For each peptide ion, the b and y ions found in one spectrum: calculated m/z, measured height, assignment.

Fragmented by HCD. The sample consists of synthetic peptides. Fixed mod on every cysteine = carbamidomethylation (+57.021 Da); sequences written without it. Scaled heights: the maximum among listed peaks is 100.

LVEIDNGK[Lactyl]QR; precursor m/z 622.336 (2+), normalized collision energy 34
175.12 21 y1
213.16 58 b2
303.18 12 y2
342.20 25 b3
471.25 2 b8++
503.29 4 y3
560.32 17 y4
674.36 48 y5
789.38 77 y6
902.47 51 y7
1031.51 100 y8
1130.58 11 y9

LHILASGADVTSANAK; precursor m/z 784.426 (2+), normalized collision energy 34
147.11 11 y1
218.15 3 y2
251.15 100 b2
332.19 9 y3
364.23 59 b3
403.23 6 y4
477.32 6 b4
490.26 9 y5
548.36 7 b5
591.31 10 y6
690.38 9 y7
727.88 4 y15++
933.46 7 y10
1020.50 19 y11
1091.53 21 y12
1204.62 35 y13
1317.70 26 y14

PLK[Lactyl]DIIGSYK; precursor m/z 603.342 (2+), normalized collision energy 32
147.11 100 y1
211.14 55 b2
310.18 21 y2
397.21 12 y3
411.26 33 b3
454.23 40 y4
498.27 8 y8++
526.29 30 b4
554.82 3 y9++
567.31 24 y5
639.37 15 b5
680.40 11 y6
795.42 58 y7
809.48 4 b7
995.54 72 y8
1108.62 32 y9

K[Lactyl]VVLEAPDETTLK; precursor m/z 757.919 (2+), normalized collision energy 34
147.11 11 y1
260.20 7 y2
300.19 100 b2
361.24 10 y3
399.26 72 b3
462.29 16 y4
512.34 7 b4
591.33 20 y5
641.39 3 b5
706.36 5 y6
712.42 2 b6
803.41 82 y7
874.45 71 y8
1003.49 52 y9
1116.58 77 y10
1215.65 98 y11
1314.72 11 y12

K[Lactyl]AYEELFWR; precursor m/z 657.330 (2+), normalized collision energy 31
175.12 24 y1
272.16 44 b2
361.20 9 y2
403.70 1 b6++
435.22 25 b3
440.22 7 y6++
508.27 11 y3
564.27 3 b4
621.35 18 y4
693.31 1 b5
750.39 20 y5
806.39 2 b6
879.44 28 y6
953.46 1 b7
1042.50 100 y7
1113.54 40 y8
1139.54 1 b8

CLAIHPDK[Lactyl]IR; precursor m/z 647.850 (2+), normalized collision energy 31
175.12 100 y1
288.20 58 y2
350.70 4 y5++
419.23 19 y6++
458.24 7 b4
475.77 4 y7++
488.32 9 y3
511.29 16 y8++
560.79 4 b9++
567.84 9 y9++
700.40 74 y5
837.46 33 y6
950.54 13 y7
1021.58 16 y8

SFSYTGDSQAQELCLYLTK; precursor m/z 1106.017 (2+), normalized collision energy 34
147.11 40 y1
235.11 100 b2
248.16 81 y2
322.14 68 b3
361.24 60 y3
524.31 64 y4
637.39 29 y5
797.42 58 y6
910.51 32 y7
1039.55 25 y8
1167.61 24 y9
1238.64 31 y10
1453.74 18 y12
1625.78 29 y14